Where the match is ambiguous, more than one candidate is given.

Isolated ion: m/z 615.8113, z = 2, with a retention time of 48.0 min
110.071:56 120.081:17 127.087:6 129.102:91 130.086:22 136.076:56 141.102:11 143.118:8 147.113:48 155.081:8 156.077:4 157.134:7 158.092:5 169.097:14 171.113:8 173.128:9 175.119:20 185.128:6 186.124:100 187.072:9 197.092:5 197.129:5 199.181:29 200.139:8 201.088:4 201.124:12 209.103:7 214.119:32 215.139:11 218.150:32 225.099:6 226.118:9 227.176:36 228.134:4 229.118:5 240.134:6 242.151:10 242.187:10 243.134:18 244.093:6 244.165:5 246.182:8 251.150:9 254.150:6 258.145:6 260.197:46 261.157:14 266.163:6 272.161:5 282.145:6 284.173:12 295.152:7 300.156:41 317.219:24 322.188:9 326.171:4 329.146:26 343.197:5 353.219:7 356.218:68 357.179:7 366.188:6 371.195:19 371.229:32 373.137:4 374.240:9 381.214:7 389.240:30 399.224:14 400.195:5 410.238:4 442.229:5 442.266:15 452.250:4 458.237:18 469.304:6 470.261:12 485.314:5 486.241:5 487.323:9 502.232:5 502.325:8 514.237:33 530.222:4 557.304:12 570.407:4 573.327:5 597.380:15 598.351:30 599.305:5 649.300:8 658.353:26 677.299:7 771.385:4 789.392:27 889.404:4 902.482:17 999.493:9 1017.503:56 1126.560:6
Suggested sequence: NVDLMTVSSHK (99%)
Mods: none
Calculated monoisotopic mass: 1229.6074 Da
Share of listed intensity explained: 36%
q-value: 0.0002
Neutral mass: 1229.608 Da
Order not fixed by the main ion series: N1-V2
Matched peaks:
immonium H	110.071
y1-H2O	129.102
y1-NH3	130.086
y1	147.113
a2	186.124
b2-NH3	197.092
b2	214.119
y2-H2O	266.163
y2	284.173
b3	329.146
b4	442.229
y4	458.237
y5	557.304
y6	658.353
y7-H2O	771.385
y7	789.392
y8	902.482
y9-H2O	999.493
y9	1017.503

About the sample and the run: Cleaved with trypsin. Fragment spectra were generated by HCD and measured on Orbitrap Exploris 480.